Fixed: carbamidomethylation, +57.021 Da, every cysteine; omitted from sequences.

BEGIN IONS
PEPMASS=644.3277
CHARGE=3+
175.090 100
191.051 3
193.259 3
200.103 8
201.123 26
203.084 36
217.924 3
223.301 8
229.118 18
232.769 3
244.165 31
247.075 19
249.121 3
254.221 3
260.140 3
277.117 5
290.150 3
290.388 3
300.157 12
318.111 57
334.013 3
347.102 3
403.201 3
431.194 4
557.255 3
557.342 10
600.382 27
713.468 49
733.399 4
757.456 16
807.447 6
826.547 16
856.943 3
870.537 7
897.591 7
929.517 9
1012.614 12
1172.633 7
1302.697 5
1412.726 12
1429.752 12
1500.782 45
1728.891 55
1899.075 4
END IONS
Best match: AMDLAQECDAIISRLPK
Posterior probability: 99%
Other contenders: none
Modifications: only the fixed ones
Mass error: -2.0 ppm
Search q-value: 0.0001
Organism: Nitrososphaera viennensis
Fragment matches:
m/z 175.090: a2
m/z 200.103: int AQ
m/z 201.123: int IS
m/z 203.084: b2
m/z 229.118: int DL
m/z 244.165: y2
m/z 247.075: int MD
m/z 300.157: int DLA
m/z 318.111: b3
m/z 347.102: int CDA
m/z 403.201: a4
m/z 431.194: b4
m/z 600.382: y5
m/z 713.468: y6
m/z 807.447: y14 2+
m/z 826.547: y7
m/z 897.591: y8
m/z 1012.614: y9
m/z 1172.633: y10
m/z 1412.726: y12-NH3
m/z 1429.752: y12
m/z 1500.782: y13
m/z 1728.891: y15

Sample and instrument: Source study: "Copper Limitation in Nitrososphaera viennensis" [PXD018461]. The sample under study is from Nitrososphaera viennensis EN76. Recorded for this sample: strain: EN76; material: cells; treatment: copper limitation (TETA chelator); time: 13 days; extract: TRIzol protein extract. Proteolytic enzyme: trypsin. MS used: Q Exactive Plus. The software merged each recognised isotope cluster into one peak at charge 1.